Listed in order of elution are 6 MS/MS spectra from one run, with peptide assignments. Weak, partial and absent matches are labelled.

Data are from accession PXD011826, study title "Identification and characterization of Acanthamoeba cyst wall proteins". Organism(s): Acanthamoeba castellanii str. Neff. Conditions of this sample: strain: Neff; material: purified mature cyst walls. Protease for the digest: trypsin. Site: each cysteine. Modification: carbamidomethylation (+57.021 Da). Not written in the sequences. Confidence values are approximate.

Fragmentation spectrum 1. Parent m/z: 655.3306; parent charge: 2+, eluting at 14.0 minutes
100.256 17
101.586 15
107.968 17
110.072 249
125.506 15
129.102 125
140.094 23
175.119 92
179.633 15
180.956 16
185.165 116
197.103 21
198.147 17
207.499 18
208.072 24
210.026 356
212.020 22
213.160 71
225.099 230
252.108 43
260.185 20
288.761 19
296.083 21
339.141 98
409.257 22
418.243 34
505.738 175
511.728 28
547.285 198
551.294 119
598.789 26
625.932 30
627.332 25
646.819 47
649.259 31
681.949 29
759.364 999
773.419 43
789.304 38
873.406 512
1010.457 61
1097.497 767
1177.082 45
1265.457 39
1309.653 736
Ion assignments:
mz,ion
175.119,y1 +R
418.243,y4 +GVS
547.285,y5 +E
759.364,y7 +PD
873.406,y8 +N
1010.457,y9 +H
505.738,y9++
1097.497,y10 +S
598.789,y11++ +V
213.160,b2 +LV
551.294,b5 +SHN
185.165,a2
646.819,prec-NH3++
1309.653,prec
197.103,internal SH-CO
225.099,internal SH
252.108,internal HN
339.141,internal SHN
110.072,Imm-H
Candidate peptides:
1. LVSHNPDEGVSR, probability 0.99
Calculated mass: 1308.6422 Da
Matched intensity: 81%
Bonds covered: 8 of 11
Residues whose order the peaks leave open: P6-D7, G9-S11

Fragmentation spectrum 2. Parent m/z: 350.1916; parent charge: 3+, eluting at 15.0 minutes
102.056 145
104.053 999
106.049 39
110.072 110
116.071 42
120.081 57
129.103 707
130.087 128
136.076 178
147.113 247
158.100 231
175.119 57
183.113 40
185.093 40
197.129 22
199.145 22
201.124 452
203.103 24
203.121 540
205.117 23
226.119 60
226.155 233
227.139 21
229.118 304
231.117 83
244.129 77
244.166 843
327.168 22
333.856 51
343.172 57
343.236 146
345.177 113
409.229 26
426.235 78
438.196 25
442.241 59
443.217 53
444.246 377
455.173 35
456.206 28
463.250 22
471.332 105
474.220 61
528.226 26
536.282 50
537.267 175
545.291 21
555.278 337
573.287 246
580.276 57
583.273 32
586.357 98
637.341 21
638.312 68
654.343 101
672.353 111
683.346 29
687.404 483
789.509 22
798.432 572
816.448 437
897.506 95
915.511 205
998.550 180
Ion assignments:
mz,ion
147.113,y1 +K
244.166,y2 +P
343.236,y3 +V
471.332,y4 +K
586.357,y5 +D
687.404,y6 +T
816.448,y7 +E
915.511,y8 +V
231.117,b2 +MV
129.103,y1-H2O
130.087,y1-NH3
226.155,y2-H2O
227.139,y2-NH3
798.432,y7-H2O
897.506,y8-H2O
203.121,a2
197.129,internal VP
201.124,internal VE-CO
229.118,internal VE
244.129,internal DK
327.168,internal TDK-H2O
345.177,internal TDK
444.246,internal TDKV
474.220,internal ETDK
102.056,Imm-E
104.053,Imm-M
Candidate peptides:
1. MVETDKVPK as its M+2 isotope, probability 0.99
Calculated mass: 1045.5478 Da
Matched intensity: 73%
Bonds covered: 8 of 8
Residues whose order the peaks leave open: none

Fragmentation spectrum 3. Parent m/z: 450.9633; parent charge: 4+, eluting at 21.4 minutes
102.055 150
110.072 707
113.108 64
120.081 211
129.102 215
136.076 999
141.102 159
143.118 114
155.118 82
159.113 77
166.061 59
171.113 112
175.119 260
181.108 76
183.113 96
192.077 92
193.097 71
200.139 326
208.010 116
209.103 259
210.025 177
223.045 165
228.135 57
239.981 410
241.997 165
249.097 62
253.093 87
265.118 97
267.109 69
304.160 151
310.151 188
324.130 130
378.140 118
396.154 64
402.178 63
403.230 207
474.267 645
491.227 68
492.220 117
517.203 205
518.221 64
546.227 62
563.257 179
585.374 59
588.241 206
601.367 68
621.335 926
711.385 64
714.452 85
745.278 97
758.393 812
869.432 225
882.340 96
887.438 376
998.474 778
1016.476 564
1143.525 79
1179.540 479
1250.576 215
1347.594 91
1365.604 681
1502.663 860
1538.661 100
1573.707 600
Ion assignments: no assignments
Candidate peptides: no peptide assigned

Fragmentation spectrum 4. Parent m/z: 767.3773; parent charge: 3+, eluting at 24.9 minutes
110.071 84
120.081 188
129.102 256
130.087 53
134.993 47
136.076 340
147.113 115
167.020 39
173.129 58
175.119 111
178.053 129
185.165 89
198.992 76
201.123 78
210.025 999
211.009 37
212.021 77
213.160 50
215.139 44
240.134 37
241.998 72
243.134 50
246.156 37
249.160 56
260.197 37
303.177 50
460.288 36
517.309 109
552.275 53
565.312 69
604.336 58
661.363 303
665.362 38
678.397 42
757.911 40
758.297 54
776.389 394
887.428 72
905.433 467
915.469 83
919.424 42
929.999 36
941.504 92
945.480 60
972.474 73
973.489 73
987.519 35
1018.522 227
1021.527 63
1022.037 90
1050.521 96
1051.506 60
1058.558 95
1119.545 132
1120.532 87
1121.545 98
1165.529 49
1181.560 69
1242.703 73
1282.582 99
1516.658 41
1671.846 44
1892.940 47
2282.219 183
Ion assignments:
mz,ion
175.119,y1 +R
246.156,y2 +A
460.288,y4 +TI
517.309,y5 +G
604.336,y6 +S
661.363,y7 +G
776.389,y8 +N[Deamidated]
905.433,y9 +E
1018.522,y10 +L
201.123,b2 +VT
972.474,b11
1119.545,b12 +F
887.428,y9-H2O
173.129,a2
215.139,internal TI
243.134,internal LE
120.081,Imm-F
136.076,Imm-Y
Candidate peptides:
1. VTNSGADKGAAFYLEN[Deamidated]GSGTIAR, probability 0.99
Calculated mass: 2299.1081 Da
Matched intensity: 40%
Bonds covered: 12 of 22
Residues whose order the peaks leave open: V1-T2, N3-A11, T20-I21

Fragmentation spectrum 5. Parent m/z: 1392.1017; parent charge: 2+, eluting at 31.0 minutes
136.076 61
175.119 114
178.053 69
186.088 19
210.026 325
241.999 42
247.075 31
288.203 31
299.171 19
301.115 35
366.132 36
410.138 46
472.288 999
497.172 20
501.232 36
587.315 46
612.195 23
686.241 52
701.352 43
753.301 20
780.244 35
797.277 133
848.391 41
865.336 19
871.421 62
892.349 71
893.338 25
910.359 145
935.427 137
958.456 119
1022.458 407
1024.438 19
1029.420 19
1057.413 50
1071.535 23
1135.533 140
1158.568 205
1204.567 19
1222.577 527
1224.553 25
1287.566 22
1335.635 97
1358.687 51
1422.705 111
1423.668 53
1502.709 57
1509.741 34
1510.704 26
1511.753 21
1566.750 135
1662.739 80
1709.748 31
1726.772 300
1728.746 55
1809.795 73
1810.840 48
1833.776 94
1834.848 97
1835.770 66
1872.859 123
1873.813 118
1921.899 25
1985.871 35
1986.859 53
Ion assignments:
mz,ion
175.119,y1 +R
288.203,y2 +L
472.288,y4 +PS
587.315,y5 +D
701.352,y6 +N
848.391,y7 +M[Oxidation]
935.427,y8 +S
1022.458,y9 +S
1135.533,y10 +L
1222.577,y11 +S
1422.705,y13 +SI
1509.741,y14 +S
1566.750,y15 +G
1726.772,y16 +C
247.075,b2 +MD
410.138,b3 +Y
497.172,b4 +S
612.195,b5 +N[Deamidated]
797.277,b7 +GQ
910.359,b8 +L
871.421,y8-CH4SO
958.456,y9-CH4SO
1158.568,y11-CH4SO
1204.567,y11-H2O
1358.687,y13-CH4SO
1709.748,y16-NH3
780.244,b7-NH3
892.349,b8-H2O
893.338,b8-NH3
186.088,internal GQ
299.171,internal GQL
301.115,internal N[Deamidated]GQ
366.132,internal DYS
136.076,Imm-Y
Candidate peptides:
1. MDYSN[Deamidated]GQLFCGSSISLSSM[Oxidation]NDPSLR, probability 0.98
Calculated mass: 2782.1884 Da
Matched intensity: 70%
Bonds covered: 20 of 24
Residues whose order the peaks leave open: M1-D2, G6-Q7, S13-I14, P22-S23

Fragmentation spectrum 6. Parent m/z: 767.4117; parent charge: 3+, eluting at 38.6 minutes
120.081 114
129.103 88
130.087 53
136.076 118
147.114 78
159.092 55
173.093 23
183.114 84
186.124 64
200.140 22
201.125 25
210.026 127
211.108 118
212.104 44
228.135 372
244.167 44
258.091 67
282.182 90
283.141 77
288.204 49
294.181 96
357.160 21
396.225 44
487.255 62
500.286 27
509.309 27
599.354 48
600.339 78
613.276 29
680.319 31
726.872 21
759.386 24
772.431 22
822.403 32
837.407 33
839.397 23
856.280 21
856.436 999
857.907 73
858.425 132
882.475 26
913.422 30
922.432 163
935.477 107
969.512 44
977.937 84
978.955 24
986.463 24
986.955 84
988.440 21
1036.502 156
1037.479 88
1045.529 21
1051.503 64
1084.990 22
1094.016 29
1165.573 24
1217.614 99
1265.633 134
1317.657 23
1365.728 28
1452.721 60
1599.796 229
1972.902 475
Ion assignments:
mz,ion
147.114,y1 +K
244.167,y2 +P
500.286,y5 +AGQ
599.354,y6 +V
759.386,y7 +C
856.436,y8 +P
969.512,y9 +I
173.093,b2 +TA
822.403,b7
1217.614,b11
129.103,y1-H2O
130.087,y1-NH3
228.135,internal VAG
283.141,internal PNA
357.160,internal PCV
396.225,internal IPNA
487.255,internal PIEF
509.309,internal PNAII
600.339,internal PIEFI
613.276,internal PCVAGQ
120.081,Imm-F
136.076,Imm-Y
Candidate peptides:
1. TAYPIEFIPNAIIPCVAGQPK as its M+1 isotope, probability 0.98
Calculated mass: 2298.2082 Da
Matched intensity: 45%
Bonds covered: 10 of 20
Residues whose order the peaks leave open: T1-A2, Y3-F7, I8-A11, A17-Q19